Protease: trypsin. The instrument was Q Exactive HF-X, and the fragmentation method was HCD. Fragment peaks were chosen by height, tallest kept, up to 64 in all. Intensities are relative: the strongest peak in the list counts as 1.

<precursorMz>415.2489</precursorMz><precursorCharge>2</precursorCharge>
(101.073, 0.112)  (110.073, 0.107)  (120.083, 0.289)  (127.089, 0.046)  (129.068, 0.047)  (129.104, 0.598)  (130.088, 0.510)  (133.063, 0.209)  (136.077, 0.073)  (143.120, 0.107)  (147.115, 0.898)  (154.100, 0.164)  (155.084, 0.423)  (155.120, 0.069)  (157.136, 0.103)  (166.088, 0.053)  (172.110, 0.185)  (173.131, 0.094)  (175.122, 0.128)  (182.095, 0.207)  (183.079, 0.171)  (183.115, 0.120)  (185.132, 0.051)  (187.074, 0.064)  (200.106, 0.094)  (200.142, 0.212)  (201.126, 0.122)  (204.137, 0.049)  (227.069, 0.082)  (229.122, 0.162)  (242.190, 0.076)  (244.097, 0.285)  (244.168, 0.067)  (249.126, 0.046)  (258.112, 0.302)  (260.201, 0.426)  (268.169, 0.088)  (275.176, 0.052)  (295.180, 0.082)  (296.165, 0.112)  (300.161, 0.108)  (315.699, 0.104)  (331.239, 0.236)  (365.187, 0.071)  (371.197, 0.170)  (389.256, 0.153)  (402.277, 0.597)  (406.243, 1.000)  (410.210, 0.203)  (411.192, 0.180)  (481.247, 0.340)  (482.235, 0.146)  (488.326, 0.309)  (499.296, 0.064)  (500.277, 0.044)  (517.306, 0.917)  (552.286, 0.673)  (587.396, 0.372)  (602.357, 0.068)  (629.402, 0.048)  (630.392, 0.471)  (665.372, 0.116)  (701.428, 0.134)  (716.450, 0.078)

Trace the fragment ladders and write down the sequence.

The neutral mass calculated from the precursor m/z 415.2489 and charge 2+ is 828.483 Da.

Reading from the C-terminal end, the y series starts at water plus a proton (19.018):
y1 147.115: +128.097 = K
y2 260.201: +113.086 = L/I
y3 331.239: +71.038 = A
y4 402.277: +71.038 = A
y5 517.306: +115.029 = D
y6 630.392: +113.086 = L/I
y7 701.428: +71.036 = A
From the final y ion to the whole peptide (MH+): 128.06 = Q

Match = QALDAALK, mass (calc.) = 828.471 Da. These steps cannot tell L from I.

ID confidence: very high
Fragment matches:
| m/z | ion |
|---|---|
| 406.243 | precursor-H2O^2+ |
| 517.306 | y5 |
| 147.115 | y1 |
| 552.286 | b6-H2O |
| 129.104 | y1-H2O |
| 402.277 | y4 |
| 130.088 | y1-NH3 |
| 630.392 | y6 |
| 260.201 | y2 |
| 481.247 | b5-H2O |
| 258.112 | internal-DAA |
| 331.239 | y3 |
| 182.095 | b2-H2O |
| 410.210 | b4-H2O |
| 172.110 | a2 |
| 411.192 | b4-NH3 |
| 183.079 | b2-NH3 |
| 371.197 | internal-ALDA |
| 229.122 | internal-LD |
| 482.235 | b5-NH3 |
| 701.428 | y7 |
| 201.126 | internal-LD-CO |
| 665.372 | b7-H2O |
| 296.165 | b3-NH3 |
| 101.073 | a1 |
| 300.161 | internal-ALD |
| 315.699 | y6^2+ |
| 157.136 | internal-AL-CO |
| 200.106 | b2 |
| 295.180 | b3-H2O |
| 242.190 | y2-H2O |
| 499.296 | y5-H2O |
| 187.074 | internal-DA |
| 185.132 | internal-AL |
| 500.277 | y5-NH3 |